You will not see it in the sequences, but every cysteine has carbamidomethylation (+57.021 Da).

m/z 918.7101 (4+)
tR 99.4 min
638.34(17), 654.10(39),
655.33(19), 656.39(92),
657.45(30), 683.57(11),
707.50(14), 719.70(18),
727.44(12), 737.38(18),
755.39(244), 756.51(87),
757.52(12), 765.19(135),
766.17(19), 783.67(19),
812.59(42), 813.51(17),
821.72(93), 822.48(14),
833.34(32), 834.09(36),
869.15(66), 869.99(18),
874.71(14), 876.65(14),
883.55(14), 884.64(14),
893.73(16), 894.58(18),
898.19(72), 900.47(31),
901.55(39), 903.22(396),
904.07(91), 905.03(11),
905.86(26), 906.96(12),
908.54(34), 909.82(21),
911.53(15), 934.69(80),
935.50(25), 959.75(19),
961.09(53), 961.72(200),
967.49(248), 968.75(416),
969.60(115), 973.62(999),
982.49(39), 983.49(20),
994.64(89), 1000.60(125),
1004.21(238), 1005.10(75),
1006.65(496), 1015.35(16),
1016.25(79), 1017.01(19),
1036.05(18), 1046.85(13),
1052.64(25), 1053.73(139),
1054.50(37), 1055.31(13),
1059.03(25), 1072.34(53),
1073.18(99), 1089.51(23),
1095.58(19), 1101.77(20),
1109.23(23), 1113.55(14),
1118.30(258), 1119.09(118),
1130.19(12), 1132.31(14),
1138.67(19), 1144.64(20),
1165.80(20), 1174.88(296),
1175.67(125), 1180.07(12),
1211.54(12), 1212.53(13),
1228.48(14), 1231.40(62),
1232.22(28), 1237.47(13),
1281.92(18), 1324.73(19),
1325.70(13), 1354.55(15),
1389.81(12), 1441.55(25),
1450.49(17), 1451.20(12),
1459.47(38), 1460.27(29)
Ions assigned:
mz,ion
656.39,b7
657.45,b7 13C
755.39,b8
756.51,b8 13C
765.19,y13++
833.34,b18++
869.15,b19++
903.22,y15++ or y24+++
934.69,b20++
968.75,y16++
973.62,y27+++
1004.21,y17++
1016.25,b21++
1053.73,y18++
1118.30,y19++
1174.88,y20++
1231.40,y21++
1459.47,y27++
First choice: AAVEEGVVPGGGSTLIEVAMYLDTIDTSKLSYEEK (secure)
Bonds covered: 11 of 34; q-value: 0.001; Protein: Chaperonin GroEL (groEL, P0C923); Protein positions: 403-437; Observed mass: 3670.811 Da; Residues the ladder does not order: A1-V7, P9-T14, D23-K35

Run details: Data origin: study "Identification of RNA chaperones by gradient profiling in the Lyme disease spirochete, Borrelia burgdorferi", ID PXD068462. This one is from Borreliella burgdorferi. Recorded for this sample: run type: fraction series; strain: B31-5A4; material: cell lysate; medium: BSK-II medium; extract: glycerol gradient 10-40% fraction; fraction: fraction 7. The proteins underwent trypsin digestion. The fragmentation method was CID, and the measurements were made on LTQ Orbitrap Velos. Fragment masses are of low resolution, good to about 0.5 m/z.